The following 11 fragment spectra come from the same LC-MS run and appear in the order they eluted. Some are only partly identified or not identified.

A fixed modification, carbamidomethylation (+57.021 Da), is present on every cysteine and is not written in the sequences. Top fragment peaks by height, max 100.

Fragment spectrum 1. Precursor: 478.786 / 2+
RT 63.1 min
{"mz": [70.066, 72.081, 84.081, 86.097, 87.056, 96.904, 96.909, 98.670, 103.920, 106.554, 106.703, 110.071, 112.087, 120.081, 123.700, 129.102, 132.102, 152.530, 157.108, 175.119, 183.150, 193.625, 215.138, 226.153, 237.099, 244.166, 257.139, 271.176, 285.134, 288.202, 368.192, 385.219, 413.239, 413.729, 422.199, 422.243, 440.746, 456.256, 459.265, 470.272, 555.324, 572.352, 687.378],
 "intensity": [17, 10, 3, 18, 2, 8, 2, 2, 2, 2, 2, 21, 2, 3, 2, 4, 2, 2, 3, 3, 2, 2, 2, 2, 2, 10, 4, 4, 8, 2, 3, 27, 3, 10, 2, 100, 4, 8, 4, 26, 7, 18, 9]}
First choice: no peptide assigned

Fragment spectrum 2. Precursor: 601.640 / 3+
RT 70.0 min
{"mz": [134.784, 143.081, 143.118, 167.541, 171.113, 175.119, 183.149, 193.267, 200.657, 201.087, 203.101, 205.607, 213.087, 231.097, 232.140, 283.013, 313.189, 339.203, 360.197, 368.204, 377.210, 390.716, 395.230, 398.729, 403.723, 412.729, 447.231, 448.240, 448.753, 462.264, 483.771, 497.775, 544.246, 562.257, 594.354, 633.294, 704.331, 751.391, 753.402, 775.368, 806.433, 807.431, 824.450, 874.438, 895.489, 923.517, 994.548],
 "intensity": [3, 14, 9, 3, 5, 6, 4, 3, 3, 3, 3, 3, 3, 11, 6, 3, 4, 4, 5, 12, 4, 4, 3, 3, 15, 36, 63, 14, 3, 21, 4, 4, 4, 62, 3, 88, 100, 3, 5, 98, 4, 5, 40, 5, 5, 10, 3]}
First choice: none found

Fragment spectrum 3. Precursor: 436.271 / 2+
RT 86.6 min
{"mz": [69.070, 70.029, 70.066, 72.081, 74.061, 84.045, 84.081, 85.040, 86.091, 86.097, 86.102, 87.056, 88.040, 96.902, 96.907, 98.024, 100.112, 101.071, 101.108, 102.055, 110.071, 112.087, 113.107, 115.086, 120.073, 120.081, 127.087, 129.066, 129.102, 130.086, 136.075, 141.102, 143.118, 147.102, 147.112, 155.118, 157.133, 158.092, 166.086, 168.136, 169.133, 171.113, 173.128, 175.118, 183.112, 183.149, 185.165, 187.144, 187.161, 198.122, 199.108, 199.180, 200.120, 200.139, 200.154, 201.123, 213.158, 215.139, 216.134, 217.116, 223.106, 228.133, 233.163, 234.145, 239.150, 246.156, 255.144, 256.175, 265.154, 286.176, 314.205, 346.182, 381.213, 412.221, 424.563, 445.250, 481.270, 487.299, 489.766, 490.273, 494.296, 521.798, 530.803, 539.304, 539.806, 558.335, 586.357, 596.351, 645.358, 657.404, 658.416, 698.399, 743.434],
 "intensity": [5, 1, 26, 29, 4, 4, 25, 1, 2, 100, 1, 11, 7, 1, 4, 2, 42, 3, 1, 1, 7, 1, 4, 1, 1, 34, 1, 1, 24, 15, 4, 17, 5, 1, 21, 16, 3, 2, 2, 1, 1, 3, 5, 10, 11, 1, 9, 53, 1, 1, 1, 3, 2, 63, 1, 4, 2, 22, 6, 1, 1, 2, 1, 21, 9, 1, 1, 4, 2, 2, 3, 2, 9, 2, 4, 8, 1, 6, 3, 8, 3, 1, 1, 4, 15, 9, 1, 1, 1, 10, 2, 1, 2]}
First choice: no reliable match

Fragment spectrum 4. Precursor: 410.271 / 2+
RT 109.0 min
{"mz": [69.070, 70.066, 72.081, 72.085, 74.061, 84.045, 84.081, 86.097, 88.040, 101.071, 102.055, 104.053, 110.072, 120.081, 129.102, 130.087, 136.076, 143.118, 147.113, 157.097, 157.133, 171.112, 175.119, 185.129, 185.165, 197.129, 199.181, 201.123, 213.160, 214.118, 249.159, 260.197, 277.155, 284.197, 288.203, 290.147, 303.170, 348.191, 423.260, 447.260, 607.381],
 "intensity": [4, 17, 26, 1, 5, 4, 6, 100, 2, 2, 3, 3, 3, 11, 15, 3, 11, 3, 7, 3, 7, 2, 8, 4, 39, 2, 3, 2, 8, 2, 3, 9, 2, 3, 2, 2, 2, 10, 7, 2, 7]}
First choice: ALVIYLK, about even
Matched peaks: 86.097 -> immonium L/I, 185.165 -> internal LV-CO, 72.081 -> immonium V, 129.102 -> y1-H2O, 136.076 -> immonium Y, 260.197 -> y2, 213.160 -> internal LV, 157.133 -> a2, 147.113 -> y1, 423.260 -> y3, 84.081 -> immonium K-NH3, 185.129 -> b2, 130.087 -> y1-NH3, 249.159 -> internal IY-CO, 284.197 -> b3, 277.155 -> internal IY

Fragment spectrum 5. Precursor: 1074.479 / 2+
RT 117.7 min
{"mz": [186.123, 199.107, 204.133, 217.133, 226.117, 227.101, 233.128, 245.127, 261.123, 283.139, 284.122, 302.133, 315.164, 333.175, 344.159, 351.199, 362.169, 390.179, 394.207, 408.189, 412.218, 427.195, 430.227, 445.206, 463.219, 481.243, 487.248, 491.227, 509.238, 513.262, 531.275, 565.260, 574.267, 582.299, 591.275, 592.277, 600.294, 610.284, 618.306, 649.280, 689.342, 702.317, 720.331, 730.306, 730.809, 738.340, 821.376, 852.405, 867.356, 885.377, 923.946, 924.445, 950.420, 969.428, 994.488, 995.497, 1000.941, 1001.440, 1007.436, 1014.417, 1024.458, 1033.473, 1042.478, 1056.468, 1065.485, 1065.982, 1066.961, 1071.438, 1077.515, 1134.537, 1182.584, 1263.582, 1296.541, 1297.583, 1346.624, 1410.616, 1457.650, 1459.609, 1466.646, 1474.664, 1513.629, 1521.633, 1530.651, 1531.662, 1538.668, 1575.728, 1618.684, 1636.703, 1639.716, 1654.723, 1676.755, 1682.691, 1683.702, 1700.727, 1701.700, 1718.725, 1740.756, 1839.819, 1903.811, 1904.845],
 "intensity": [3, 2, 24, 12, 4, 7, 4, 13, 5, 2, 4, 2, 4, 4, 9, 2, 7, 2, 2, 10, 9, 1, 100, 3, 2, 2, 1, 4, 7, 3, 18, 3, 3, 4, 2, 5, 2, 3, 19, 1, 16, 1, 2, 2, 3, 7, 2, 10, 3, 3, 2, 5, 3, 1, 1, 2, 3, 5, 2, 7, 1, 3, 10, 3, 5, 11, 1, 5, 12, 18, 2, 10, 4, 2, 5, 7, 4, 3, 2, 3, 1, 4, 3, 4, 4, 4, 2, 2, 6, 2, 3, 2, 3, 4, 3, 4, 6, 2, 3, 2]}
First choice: unassigned

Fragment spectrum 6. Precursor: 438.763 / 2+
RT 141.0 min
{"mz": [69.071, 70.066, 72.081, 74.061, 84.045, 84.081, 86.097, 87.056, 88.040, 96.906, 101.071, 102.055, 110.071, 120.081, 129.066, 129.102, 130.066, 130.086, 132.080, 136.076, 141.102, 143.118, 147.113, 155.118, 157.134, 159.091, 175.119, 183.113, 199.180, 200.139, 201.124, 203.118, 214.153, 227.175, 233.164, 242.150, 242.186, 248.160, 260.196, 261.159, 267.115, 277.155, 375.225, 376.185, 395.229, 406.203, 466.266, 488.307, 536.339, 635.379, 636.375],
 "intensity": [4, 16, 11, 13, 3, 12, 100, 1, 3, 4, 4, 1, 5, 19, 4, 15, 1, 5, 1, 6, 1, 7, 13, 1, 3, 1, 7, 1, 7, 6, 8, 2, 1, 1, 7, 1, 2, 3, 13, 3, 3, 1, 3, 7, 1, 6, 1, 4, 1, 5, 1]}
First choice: AGIFLDLK, highly likely
Formula: C42H69N9O11 | Explained intensity: 63%
Matched peaks: 86.097 -> immonium L/I, 120.081 -> immonium F, 129.102 -> y1-H2O, 260.196 -> y2, 147.113 -> y1, 84.081 -> immonium K-NH3, 233.164 -> internal IF-CO, 376.185 -> internal FLD, 130.086 -> y1-NH3, 635.379 -> y5, 488.307 -> y4, 101.071 -> a2, 129.066 -> b2, 88.040 -> immonium D, 261.159 -> internal IF, 375.225 -> y3, 242.186 -> y2-H2O, 242.150 -> b3, 214.153 -> a3

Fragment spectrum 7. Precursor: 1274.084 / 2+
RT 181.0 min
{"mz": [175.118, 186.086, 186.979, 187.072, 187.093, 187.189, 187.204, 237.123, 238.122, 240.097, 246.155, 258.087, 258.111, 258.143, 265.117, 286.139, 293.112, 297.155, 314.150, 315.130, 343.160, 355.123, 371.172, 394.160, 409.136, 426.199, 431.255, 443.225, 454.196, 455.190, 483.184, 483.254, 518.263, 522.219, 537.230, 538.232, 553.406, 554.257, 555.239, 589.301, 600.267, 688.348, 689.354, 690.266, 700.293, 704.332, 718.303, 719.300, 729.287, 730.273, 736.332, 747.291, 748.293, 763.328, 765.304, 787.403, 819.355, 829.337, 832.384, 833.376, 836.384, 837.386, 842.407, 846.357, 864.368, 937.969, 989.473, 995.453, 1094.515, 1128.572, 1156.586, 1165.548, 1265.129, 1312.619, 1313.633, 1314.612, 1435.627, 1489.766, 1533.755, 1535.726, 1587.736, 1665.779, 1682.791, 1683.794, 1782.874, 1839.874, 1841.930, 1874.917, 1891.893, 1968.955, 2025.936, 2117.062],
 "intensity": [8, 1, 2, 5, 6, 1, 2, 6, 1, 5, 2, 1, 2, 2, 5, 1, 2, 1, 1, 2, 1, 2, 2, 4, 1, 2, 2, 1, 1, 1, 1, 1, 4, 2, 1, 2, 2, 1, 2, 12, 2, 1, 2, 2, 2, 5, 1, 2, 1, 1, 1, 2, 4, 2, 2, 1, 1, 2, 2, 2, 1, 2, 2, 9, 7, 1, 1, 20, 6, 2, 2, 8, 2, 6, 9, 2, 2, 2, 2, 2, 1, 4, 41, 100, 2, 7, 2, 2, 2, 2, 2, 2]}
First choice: none found

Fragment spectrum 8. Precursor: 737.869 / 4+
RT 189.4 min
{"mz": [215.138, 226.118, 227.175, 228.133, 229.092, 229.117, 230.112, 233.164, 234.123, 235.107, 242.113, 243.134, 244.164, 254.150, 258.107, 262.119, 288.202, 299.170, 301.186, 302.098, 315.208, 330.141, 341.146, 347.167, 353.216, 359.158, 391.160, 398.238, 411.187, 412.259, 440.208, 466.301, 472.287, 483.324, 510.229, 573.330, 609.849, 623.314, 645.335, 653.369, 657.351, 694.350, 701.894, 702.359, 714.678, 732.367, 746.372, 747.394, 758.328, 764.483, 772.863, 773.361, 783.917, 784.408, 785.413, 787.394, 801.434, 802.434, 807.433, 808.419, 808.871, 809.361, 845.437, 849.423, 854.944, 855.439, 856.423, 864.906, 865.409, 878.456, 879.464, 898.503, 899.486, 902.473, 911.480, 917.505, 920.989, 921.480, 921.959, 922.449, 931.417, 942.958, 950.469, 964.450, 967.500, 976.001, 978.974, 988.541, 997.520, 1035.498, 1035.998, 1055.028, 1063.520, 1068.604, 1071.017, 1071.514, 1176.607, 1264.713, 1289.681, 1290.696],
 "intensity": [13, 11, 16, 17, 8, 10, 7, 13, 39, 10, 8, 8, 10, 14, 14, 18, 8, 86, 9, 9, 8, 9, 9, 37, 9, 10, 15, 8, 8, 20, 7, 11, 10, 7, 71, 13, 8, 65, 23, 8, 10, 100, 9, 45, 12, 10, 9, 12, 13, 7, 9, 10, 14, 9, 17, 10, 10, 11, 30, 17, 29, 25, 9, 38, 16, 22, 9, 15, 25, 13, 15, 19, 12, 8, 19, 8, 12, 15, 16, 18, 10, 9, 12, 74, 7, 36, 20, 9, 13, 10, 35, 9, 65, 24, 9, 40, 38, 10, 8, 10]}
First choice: not identified

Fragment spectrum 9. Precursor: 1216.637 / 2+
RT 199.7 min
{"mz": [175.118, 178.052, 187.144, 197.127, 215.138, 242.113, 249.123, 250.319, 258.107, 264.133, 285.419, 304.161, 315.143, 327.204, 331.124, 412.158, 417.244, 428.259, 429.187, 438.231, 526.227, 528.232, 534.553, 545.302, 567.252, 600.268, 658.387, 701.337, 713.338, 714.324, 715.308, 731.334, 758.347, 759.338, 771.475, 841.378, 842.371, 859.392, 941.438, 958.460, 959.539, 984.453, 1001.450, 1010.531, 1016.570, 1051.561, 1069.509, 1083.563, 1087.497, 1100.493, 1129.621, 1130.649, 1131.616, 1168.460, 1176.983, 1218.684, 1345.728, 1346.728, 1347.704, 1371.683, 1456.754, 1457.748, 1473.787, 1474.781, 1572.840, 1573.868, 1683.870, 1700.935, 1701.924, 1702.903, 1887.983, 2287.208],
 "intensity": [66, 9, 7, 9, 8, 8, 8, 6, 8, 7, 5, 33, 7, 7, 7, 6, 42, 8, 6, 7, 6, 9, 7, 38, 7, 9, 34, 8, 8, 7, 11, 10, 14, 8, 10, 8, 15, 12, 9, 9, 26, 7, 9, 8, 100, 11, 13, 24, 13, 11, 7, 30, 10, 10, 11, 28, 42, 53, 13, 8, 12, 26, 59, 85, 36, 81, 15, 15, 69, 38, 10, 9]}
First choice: none found

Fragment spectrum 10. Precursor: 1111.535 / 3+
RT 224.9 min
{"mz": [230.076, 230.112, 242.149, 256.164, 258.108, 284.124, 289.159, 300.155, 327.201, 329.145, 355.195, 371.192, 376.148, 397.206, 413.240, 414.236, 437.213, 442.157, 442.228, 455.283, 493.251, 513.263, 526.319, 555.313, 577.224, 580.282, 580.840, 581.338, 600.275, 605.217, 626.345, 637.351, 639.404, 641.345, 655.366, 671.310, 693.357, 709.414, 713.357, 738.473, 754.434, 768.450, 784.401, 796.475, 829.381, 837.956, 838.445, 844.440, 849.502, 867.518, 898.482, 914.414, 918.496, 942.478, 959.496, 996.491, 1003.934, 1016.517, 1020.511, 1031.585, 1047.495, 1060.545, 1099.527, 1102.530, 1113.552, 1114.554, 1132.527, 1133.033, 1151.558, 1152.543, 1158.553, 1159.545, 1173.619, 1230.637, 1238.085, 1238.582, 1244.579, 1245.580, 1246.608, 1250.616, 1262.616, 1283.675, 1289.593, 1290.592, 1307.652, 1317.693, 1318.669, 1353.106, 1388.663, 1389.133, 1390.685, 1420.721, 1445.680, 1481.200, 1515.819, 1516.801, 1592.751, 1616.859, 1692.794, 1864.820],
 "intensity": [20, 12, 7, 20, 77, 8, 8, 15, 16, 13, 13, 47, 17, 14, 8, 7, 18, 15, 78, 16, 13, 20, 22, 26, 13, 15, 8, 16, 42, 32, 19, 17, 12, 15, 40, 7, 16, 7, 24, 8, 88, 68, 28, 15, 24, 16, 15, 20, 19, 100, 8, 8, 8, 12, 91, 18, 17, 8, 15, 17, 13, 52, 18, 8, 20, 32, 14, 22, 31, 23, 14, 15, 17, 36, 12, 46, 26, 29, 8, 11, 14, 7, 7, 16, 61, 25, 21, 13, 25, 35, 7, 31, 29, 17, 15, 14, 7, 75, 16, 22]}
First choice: no reliable match

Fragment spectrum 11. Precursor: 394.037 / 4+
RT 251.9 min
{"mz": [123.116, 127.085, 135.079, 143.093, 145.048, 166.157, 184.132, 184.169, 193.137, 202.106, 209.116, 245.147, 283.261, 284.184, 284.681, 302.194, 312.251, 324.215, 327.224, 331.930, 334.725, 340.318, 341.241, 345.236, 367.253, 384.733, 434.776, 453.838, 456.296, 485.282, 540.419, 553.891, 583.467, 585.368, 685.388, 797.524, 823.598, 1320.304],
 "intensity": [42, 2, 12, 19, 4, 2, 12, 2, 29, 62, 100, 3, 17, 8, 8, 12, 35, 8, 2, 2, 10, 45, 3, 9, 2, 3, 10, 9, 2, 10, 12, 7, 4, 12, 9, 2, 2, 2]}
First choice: unknown

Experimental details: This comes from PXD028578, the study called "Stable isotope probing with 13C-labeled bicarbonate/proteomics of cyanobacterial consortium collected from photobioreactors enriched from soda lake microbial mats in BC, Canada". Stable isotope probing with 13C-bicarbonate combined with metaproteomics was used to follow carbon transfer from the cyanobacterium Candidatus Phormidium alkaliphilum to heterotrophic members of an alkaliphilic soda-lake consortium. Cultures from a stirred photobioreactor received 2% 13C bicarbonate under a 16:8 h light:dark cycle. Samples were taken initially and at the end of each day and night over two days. The sample: organism: cyanobacterial consortium (Candidatus Phormidium alkaliphilum with heterotrophic bacteria); material: cell pellet; treatment: 13C-bicarbonate (2% 13C); setting: stirred photobioreactor, 16:8 h light:dark. enzyme=trypsin. Instrument: Q Exactive (fragmentation by HCD).